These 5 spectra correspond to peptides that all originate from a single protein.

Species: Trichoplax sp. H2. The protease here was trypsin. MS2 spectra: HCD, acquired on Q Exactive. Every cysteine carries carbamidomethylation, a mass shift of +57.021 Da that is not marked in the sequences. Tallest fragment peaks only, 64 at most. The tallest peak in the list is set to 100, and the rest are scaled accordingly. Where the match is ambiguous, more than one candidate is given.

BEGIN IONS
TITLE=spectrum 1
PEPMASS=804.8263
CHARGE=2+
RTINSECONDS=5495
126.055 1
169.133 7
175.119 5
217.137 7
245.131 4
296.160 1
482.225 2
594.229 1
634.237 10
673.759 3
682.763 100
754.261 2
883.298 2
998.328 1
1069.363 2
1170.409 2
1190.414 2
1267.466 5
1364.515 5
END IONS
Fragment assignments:
mz,ion
175.119,y1
217.137,a2
245.131,b2
296.160,int PPT
482.225,int PPTAD
594.229,y5
634.237,y11++
673.759,y12-H2O++
682.763,y12++
754.261,y6
883.298,y7
998.328,y8
1069.363,y9
1170.409,y10
1267.466,y11
1364.515,y12
Proposed peptide: IMPPTADECGSCDR
Probability correct: 99%

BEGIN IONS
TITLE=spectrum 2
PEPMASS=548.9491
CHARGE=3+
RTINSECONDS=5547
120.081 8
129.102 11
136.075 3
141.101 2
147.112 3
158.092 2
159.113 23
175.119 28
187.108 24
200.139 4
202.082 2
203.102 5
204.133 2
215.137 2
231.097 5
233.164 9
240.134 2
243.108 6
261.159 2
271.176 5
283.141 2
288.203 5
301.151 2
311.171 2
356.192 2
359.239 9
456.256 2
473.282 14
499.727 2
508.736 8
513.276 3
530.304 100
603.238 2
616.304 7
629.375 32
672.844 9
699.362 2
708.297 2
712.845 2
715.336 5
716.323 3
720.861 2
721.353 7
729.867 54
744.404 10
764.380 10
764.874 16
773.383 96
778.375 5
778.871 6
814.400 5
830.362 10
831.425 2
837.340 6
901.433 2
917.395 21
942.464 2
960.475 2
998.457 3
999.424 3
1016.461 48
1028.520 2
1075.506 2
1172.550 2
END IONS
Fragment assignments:
mz,ion
158.092,y1-NH3
159.113,a2
175.119,y1
187.108,b2
202.082,int SN
243.108,int GNA
271.176,y2-NH3
283.141,b3-H2O
288.203,y2
301.151,b3
356.192,int GNAI
359.239,y3
456.256,y4-NH3
473.282,y4
499.727,b9-H2O++
508.736,b9++
513.276,y5-NH3
530.304,y5
616.304,y11++
629.375,y6
672.844,y12++
720.861,y13-H2O++
721.353,y13-NH3++
729.867,y13++
744.404,y7
764.380,y14-H2O++
764.874,y14-NH3++
773.383,y14++
814.400,b7
831.425,y8
901.433,b8
942.464,y9-H2O
960.475,y9
998.457,b9-H2O
999.424,b9-NH3
1016.461,b9
1075.506,y10
1172.550,b11
Proposed peptide: VSNLRDESDVGNAIR
Probability correct: 99%

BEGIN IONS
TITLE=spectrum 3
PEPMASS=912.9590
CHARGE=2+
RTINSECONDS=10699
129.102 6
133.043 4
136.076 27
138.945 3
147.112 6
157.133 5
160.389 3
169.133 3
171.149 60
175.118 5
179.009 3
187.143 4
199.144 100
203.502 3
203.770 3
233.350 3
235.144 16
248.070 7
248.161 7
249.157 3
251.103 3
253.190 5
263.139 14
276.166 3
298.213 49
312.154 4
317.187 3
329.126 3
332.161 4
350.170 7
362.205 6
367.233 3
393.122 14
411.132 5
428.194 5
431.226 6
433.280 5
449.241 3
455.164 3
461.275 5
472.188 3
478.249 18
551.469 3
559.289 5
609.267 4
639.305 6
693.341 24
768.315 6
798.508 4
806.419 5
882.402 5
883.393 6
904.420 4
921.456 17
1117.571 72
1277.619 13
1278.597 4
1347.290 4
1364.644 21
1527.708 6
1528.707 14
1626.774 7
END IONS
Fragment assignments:
mz,ion
129.102,y1-H2O
133.043,C(cam) immonium
136.076,Y immonium
147.112,y1
171.149,a2
199.144,b2
235.144,int VY-CO
248.070,int SC
248.161,y2
251.103,int YS
263.139,int VY
298.213,b3
312.154,int PVD
332.161,int VYS-H2O
350.170,int VYS
362.205,int VVY
393.122,int YSC-H2O
411.132,int YSC
433.280,a4
449.241,int VVYS
461.275,b4
472.188,int CPVD
478.249,y4
559.289,y10++
639.305,y11++
693.341,y6
806.419,y7
904.420,y8-NH3
921.456,y8
1117.571,y10
1277.619,y11
1364.644,y12
1527.708,y13
1626.774,y14
Proposed peptide: VVVYSCPVDISQTETK
Probability correct: 99%

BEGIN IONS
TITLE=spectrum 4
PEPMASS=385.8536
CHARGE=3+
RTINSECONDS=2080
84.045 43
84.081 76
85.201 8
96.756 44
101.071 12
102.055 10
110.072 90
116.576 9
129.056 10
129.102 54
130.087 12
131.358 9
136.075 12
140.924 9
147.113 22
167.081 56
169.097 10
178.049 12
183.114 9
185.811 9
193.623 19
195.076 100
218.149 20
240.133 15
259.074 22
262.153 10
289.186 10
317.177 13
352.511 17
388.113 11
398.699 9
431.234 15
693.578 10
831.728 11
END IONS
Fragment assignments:
mz,ion
84.045,E-H2O immonium
84.081,K-NH3 immonium
101.071,Q immonium
102.055,a1
110.072,H immonium
129.102,y1-H2O
130.087,y1-NH3
147.113,y1
193.623,y4++
218.149,y2
240.133,int PAA
259.074,b2-H2O
262.153,y5++
289.186,y3
388.113,b3-H2O
431.234,y8-H2O++
Proposed peptide: EM[+15.9949]EVQHPAAK
Probability correct: 99%

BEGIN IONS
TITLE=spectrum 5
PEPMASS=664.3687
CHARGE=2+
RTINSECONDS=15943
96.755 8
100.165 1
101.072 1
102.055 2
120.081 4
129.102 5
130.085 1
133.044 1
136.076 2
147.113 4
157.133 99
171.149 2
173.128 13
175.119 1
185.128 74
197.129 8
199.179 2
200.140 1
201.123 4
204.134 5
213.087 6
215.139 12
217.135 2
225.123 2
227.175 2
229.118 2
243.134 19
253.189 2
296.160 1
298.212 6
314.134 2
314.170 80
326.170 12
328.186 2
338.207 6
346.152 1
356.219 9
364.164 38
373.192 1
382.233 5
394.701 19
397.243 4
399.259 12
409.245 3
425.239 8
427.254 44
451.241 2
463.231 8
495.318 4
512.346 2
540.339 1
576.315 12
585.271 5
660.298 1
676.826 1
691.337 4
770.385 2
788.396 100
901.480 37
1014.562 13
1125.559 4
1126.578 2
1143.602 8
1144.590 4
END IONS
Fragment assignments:
mz,ion
102.055,E immonium
129.102,y1-H2O
130.085,y1-NH3
133.044,C(cam) immonium
147.113,y1
157.133,a2
185.128,b2
199.179,int IL-CO
201.123,int DL-CO
204.134,y2
213.087,int PD
215.139,int IE-CO
225.123,int IE-H2O
227.175,int IL
229.118,int DL
243.134,int IE
296.160,b3-H2O
314.170,b3
326.170,int LPD
328.186,int DLV
338.207,int IEI-H2O
346.152,y3-H2O
356.219,int IEI
364.164,y3
373.192,int LVC
394.701,y7++
399.259,a4
409.245,b4-H2O
425.239,int PDLV
427.254,b4
451.241,y8++
463.231,y4
512.346,a5
540.339,b5
576.315,y5
585.271,int PDLVC
691.337,y6
770.385,y7-H2O
788.396,y7
901.480,y8
1014.562,y9
1126.578,y10-NH3
1143.602,y10
Proposed peptide: AIEILPDLVCGK
Probability correct: 99%

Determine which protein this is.
T-complex protein 1 subunit theta (TRIADDRAFT_25783, B3RYD2, Trichoplax adhaerens).

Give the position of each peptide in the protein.
EMEVQHPAAK (74-83), AIEILPDLVCGK (138-149), VSNLRDESDVGNAIR (150-164), VVVYSCPVDISQTETK (240-255), IMPPTADECGSCDR (337-350).

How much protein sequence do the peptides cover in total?
67 of 544 residues (12%).